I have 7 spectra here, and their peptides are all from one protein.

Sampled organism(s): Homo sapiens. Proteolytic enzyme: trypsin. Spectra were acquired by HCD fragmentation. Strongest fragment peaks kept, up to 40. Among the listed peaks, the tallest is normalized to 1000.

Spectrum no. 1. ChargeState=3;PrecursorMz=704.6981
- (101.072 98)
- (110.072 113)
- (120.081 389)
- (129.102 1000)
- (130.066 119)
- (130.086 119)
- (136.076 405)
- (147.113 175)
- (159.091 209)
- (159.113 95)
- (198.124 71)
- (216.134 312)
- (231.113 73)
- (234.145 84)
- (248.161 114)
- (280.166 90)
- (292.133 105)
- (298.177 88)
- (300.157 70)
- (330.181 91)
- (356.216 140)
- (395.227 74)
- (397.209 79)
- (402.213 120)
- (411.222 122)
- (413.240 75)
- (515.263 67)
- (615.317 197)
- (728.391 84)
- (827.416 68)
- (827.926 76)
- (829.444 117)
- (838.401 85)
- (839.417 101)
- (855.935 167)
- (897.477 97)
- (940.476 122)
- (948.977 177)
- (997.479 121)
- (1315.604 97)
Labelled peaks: y1 at 147.113; y2 at 248.161; y3 at 411.222; y5 at 615.317; y6 at 728.391; y7 at 829.444; y11 at 1315.604; y14++ at 827.416; y15++ at 855.935; y16++ at 948.977; b2 at 216.134; b3 at 402.213; y1-H2O at 129.102; y1-NH3 at 130.086; y8-NH3 at 940.476; b2-H2O at 198.124; imm(Q) at 101.072; imm(F) at 120.081; imm(Y) at 136.076; imm(W) at 159.091
First choice: SKWGPLKDNEQTIGFYTK
Confidence: firm, 99%

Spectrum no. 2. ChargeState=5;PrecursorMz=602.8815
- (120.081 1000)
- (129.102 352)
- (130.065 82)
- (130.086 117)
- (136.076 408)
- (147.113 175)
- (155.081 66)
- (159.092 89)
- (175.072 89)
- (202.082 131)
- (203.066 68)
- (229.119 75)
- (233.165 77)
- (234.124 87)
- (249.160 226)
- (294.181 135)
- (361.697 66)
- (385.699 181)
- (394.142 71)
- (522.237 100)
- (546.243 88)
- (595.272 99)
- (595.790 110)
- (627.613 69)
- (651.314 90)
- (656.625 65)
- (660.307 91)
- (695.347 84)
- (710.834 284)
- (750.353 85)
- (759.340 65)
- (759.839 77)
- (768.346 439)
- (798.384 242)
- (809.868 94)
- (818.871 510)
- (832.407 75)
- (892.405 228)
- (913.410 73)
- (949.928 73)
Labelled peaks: y1 at 147.113; y2 at 294.181; y6 at 695.347; y7 at 832.407; y10++ at 595.790; y11++ at 660.307; y12++ at 710.834; y13++ at 768.346; y14++ at 818.871; y15++ at 892.405; y15+++ at 595.272; b5 at 651.314; b6 at 798.384; y1-H2O at 129.102; y1-NH3 at 130.086; y13-H2O++ at 759.340; y13-NH3++ at 759.839; y14-H2O++ at 809.868; a2 at 249.160; DS-CO internal at 175.072; SN internal at 202.082; DS internal at 203.066; LD internal at 229.119; DMF internal at 394.142; KDMF internal at 522.237; imm(F) at 120.081; imm(Y) at 136.076; imm(W) at 159.092
First choice: IYKDMFLDSNFTDTESRDHGASWFK
Confidence: firm, 99%

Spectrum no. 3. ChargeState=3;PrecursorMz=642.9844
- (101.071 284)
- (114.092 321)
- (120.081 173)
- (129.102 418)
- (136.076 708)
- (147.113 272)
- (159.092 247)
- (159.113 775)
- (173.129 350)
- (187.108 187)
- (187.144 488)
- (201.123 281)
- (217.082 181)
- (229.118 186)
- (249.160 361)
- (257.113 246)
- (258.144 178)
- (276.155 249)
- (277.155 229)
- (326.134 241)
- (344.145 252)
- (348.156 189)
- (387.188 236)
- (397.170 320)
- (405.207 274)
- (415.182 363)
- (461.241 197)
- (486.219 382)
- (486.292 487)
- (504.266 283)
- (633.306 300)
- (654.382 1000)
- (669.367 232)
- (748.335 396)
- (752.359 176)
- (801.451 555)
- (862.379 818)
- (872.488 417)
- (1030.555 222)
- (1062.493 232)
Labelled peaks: y1 at 147.113; y2 at 276.155; y4 at 504.266; y5 at 633.306; y6 at 748.335; y7 at 862.379; y9 at 1062.493; b2 at 277.155; b6 at 752.359; y1-H2O at 129.102; y2-H2O at 258.144; y3-H2O at 387.188; a2 at 249.160; N(deam)EV-H2O internal at 326.134; N(deam)EV internal at 344.145; PSY internal at 348.156; PSYL internal at 461.241; imm(Q) at 101.071; imm(Y) at 136.076
First choice: IYQPSYLSINN(deam)EVEEK
Confidence: firm, 98%

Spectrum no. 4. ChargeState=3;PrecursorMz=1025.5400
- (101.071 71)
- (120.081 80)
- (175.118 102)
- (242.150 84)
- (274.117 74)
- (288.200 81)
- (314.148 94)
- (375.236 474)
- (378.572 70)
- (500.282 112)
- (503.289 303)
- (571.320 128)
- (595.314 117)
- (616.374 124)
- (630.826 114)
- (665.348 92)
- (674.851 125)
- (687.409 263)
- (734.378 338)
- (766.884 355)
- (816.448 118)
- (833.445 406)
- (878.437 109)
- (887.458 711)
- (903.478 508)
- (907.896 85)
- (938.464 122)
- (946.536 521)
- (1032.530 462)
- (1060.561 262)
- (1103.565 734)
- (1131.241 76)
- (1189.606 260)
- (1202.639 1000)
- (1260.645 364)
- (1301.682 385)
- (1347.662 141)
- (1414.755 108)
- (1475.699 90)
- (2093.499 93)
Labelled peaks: y1 at 175.118; y2 at 288.200; y3 at 375.236; y4 at 503.289; y5 at 616.374; y6 at 687.409; y7 at 816.448; y8 at 903.478; y9 at 1032.530; y10 at 1103.565; y11 at 1202.639; y12 at 1301.682; y13 at 1414.755; b4 at 500.282; b5 at 571.320; b6 at 734.378; b7 at 833.445; b8 at 946.536; b9 at 1060.561; b10 at 1189.606; b10++ at 595.314; b11 at 1260.645; b11++ at 630.826; b12 at 1347.662; b14++ at 766.884; b16++ at 887.458; b12-H2O++ at 665.348; b16-H2O++ at 878.437; QL internal at 242.150; imm(Q) at 101.071
First choice: (ac)-RTTVAYVINEASQGQLVVAESEALQSLR
Confidence: firm, 99%

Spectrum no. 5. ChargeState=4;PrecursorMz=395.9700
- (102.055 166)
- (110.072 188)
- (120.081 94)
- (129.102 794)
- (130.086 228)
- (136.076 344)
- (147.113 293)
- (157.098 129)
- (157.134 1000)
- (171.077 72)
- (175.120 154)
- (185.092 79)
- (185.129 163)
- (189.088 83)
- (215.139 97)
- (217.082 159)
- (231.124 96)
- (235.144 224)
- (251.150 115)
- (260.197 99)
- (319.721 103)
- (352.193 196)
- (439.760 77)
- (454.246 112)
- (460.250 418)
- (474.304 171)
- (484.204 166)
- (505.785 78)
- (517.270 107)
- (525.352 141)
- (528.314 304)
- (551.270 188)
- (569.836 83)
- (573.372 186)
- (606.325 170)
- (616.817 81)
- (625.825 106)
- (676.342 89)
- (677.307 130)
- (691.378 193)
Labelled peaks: y1 at 147.113; y2 at 260.197; y4 at 525.352; y5++ at 319.721; y8++ at 505.785; y9++ at 569.836; b2 at 185.129; y1-H2O at 129.102; y1-NH3 at 130.086; y7-NH3++ at 439.760; a2 at 157.134; imm(E) at 102.055; imm(H) at 110.072
First choice: AIEEKDQEIKHLK
Confidence: good, 90%

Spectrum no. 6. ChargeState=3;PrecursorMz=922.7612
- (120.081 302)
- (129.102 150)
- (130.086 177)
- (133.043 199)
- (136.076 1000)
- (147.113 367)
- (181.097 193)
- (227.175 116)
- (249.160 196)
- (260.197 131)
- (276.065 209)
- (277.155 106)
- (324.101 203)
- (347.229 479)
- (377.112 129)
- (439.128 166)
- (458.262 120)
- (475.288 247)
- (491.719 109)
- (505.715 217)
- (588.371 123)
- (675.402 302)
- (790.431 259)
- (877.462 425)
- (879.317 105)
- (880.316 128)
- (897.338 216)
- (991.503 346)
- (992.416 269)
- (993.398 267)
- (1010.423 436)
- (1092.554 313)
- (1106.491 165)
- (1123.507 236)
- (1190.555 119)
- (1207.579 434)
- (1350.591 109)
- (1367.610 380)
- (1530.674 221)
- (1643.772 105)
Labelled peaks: y1 at 147.113; y2 at 260.197; y3 at 347.229; y4 at 475.288; y5 at 588.371; y6 at 675.402; y7 at 790.431; y8 at 877.462; y9 at 991.503; y10 at 1092.554; y11 at 1207.579; y12 at 1367.610; y13 at 1530.674; b8 at 897.338; b9 at 1010.423; b10 at 1123.507; y1-H2O at 129.102; y1-NH3 at 130.086; y4-NH3 at 458.262; y11-NH3 at 1190.555; y12-NH3 at 1350.591; b8-NH3 at 880.316; b9-H2O at 992.416; b9-NH3 at 993.398; b10-NH3 at 1106.491; II internal at 227.175; LY-CO internal at 249.160; C(cam)D internal at 276.065; LY internal at 277.155; YC(cam) internal at 324.101; C(cam)DT internal at 377.112; YC(cam)D internal at 439.128; imm(F) at 120.081; imm(C(cam)) at 133.043; imm(Y) at 136.076
First choice: ESFSM(ox)ANNIILYC(cam)DTNSDSLQSLK
Confidence: firm, 99%

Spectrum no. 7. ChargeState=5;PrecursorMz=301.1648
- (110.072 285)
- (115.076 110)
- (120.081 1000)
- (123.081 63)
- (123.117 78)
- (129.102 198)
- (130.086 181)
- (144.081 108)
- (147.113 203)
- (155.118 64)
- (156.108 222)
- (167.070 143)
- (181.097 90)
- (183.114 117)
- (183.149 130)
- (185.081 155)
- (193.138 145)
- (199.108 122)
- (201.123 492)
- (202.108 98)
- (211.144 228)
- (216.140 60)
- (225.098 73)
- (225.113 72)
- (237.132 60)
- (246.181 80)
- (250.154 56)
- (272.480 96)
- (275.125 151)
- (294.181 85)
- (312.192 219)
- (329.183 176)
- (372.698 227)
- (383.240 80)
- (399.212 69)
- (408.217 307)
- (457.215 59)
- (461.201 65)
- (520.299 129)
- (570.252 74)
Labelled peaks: y1 at 147.113; y2 at 246.181; y3 at 383.240; y4 at 520.299; y5++ at 329.183; y6++ at 372.698; y7++ at 408.217; y7+++ at 272.480; b2 at 211.144; b3 at 312.192; y1-H2O at 129.102; y1-NH3 at 130.086; y7-H2O++ at 399.212; b3-H2O at 294.181; a2 at 183.149; PT-H2O internal at 181.097; PT internal at 199.108; SH internal at 225.098; HV internal at 237.132; HH internal at 275.125; PTFD internal at 461.201; imm(H) at 110.072; imm(F) at 120.081
First choice: LPTFDLASHHHVK
Confidence: firm, 99%

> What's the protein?
Mitogen-activated protein kinase kinase kinase 5 (MAP3K5, Q99683).

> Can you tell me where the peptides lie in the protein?
RTTVAYVINEASQGQLVVAESEALQSLR (90-117), ESFSMANNIILYCDTNSDSLQSLK (173-196), LPTFDLASHHHVK (340-352), IYKDMFLDSNFTDTESRDHGASWFK (396-420), IYQPSYLSINNEVEEK (569-584), SKWGPLKDNEQTIGFYTK (768-785), AIEEKDQEIKHLK (1273-1285).

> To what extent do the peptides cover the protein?
Sequence coverage is 10% (137 of 1374 residues).